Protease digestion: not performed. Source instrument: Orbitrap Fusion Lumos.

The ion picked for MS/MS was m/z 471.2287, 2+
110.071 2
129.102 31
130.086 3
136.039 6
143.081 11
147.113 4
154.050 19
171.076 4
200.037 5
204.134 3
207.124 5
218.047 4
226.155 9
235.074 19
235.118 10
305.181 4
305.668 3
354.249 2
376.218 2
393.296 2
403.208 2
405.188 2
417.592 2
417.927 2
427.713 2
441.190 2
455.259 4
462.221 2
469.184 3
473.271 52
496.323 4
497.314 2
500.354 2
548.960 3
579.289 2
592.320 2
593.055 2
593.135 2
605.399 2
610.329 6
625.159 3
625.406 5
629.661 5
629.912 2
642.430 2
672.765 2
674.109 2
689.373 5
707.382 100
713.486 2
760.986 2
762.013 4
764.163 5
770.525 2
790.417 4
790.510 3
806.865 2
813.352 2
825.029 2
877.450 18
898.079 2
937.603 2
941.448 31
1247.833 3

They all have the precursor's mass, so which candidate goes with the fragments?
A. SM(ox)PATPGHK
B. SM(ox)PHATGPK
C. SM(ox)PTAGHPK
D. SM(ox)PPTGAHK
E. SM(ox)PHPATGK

SM(ox)PHPATGK, listed as E.

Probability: 0.99
Annotated peaks: 110.071 = immonium H; 129.102 = y1-H2O+; 130.086 = y1-NH3+; 147.113 = y1+; 171.076 = b2-CH4SO+; 204.134 = y2+; 207.124 = PH-CO internal; 235.074 = b2+; 235.118 = PH internal; 305.181 = y3+; 305.668 = y6++; 376.218 = y4+; 403.208 = PHPA internal; 405.188 = b4-CH4SO+; 427.713 = y8++; 441.190 = a4+; 455.259 = y5-H2O+; 462.221 = prec-H2O++; 469.184 = b4+; 473.271 = y5+; 592.320 = y6-H2O+; 610.329 = y6+; 689.373 = y7-H2O+; 707.382 = y7+; 790.417 = y8-CH4SO+; 941.448 = prec+